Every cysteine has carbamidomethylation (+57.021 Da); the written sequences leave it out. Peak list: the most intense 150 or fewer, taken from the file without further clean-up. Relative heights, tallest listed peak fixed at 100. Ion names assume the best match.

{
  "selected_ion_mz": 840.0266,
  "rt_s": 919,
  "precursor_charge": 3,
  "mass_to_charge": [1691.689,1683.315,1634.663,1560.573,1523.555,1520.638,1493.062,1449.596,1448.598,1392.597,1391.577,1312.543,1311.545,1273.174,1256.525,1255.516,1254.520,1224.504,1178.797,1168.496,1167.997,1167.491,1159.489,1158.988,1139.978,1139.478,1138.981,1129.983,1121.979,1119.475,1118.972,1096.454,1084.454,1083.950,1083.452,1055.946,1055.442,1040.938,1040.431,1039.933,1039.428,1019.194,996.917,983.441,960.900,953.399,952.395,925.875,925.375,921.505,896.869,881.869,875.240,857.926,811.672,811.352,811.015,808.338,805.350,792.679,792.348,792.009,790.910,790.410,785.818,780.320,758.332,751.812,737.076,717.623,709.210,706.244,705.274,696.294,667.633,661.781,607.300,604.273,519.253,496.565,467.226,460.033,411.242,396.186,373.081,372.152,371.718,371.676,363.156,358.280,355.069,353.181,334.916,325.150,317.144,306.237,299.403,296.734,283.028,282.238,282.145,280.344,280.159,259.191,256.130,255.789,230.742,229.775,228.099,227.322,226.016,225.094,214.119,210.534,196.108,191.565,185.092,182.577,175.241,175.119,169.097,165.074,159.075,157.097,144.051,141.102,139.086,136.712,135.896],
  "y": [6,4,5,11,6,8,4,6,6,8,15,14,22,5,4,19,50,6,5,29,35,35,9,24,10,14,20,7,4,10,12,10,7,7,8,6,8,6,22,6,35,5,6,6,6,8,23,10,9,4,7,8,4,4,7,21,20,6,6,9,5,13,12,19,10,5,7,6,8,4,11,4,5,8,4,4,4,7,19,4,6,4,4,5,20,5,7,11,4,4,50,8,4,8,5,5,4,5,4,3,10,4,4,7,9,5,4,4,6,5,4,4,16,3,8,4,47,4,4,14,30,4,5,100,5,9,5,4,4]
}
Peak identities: 952.395: y9; 1096.454: y11 +SG; 1224.504: y12 +Q; 1311.545: y13 +S; 1448.598: y14 +H; 1691.689: y16 +DQ; 881.869: y17++ +A; 925.375: y18++ +S; 960.900: y19++ +A; 1083.452: y22++ +SSA; 1118.972: y23++ +A; 1167.491: y24++ +P; 811.015: y25+++ +P; 185.092: b2 +SP; 282.145: b3 +P; 353.181: b4 +A; 604.273: b13++; 780.320: y15-NH3++; 1158.988: y24-NH3++; 157.097: a2; 256.130: internal PAS; 317.144: internal ASSA; 811.352: y25+++ 13C; 925.875: y18++ 13C; 953.399: y9 13C; 1083.950: y22++ 13C; 1084.454: y22++ 13C2; 1119.475: y23++ 13C; 1159.489: y24-NH3++ 13C; 1167.997: y24++ 13C; 1168.496: y24++ 13C2; 1312.543: y13 13C; 1449.596: y14 13C
Top candidate: SPPASSAASADQHSQSGSSSDNTERG (0.90)
Elemental formula: C96H152N34O46; Bond coverage: 13 of 25; Protein match: YY1-associated factor 2 (YAF2, Q8IY57); Location: 136-161; Precursor neutral mass: 2517.058 Da; Stretches of unproven order: S5-A7, D11-Q12, S16-G17, S18-G26

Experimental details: Sample organism: Homo sapiens. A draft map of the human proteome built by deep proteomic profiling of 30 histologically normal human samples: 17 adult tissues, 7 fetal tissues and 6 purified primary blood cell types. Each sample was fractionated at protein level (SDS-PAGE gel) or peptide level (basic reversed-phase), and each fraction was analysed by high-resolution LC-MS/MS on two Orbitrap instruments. Experimental condition: clinical group: histologically normal; time: fetal; material: heart; extract: SDS-PAGE gel protein fractionation; method: gel fractionation, LTQ Orbitrap Velos; fraction: 20. Ions fragmented via HCD.